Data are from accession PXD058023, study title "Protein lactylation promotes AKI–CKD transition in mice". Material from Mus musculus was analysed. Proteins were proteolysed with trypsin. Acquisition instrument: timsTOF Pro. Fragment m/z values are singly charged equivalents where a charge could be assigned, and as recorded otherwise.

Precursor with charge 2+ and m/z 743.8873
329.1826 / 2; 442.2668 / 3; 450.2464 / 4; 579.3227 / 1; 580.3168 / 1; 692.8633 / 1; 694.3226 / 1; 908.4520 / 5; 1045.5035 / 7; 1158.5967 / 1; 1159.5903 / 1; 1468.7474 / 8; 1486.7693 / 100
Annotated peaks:
450.2464,y_3 +FQR
694.3226,y_5 +ED
908.4520,y_7 +TL
1045.5035,y_8 +H
1158.5967,y_9 +I
329.1826,b_2 +NK[hydroxyisobutyryl]
442.2668,b_3 +I
579.3227,b_4 +H
1486.7693,prec
1159.5903,y_9 iso1
Candidates:
  NK[hydroxyisobutyryl]IHTLEDFQR (85%)
PTMs: hydroxyisobutyrylation on K2
Bonds covered: 5 of 10
Observed mass: 1485.760 Da